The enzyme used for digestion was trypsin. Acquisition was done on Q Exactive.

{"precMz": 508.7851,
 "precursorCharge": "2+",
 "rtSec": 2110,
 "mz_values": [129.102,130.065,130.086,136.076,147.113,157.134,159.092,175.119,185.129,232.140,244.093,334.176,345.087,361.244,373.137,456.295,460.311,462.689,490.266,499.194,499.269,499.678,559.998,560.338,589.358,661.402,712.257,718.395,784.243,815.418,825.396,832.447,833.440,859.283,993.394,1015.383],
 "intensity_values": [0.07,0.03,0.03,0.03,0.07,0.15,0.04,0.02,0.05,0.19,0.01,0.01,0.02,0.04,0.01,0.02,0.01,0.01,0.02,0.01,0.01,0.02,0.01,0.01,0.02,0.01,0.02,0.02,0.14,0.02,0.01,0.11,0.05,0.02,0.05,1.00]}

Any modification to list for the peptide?
No, nothing to report.

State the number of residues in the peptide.
Peptide length = 9 residues.

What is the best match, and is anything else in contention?
ALNEEVTLK
Probability: 99%

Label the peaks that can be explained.
- 129.102: y1-H2O
- 130.086: y1-NH3
- 147.113: y1
- 157.134: a2
- 185.129: b2
- 361.244: y3
- 373.137: int NEE
- 460.311: y4
- 589.358: y5
- 718.395: y6
- 815.418: y7-NH3
- 832.447: y7

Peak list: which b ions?
b2.

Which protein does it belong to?
Exported protein (Hyp9) (PF3D7_0830700, Q8IBD3), residues 132 to 140.

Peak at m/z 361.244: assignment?
The peak at m/z 361.244 is the ion y3, which here means the last 3 residues (TLK), charge 1+.

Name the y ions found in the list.
y1, y3, y4, y5, y6 and y7.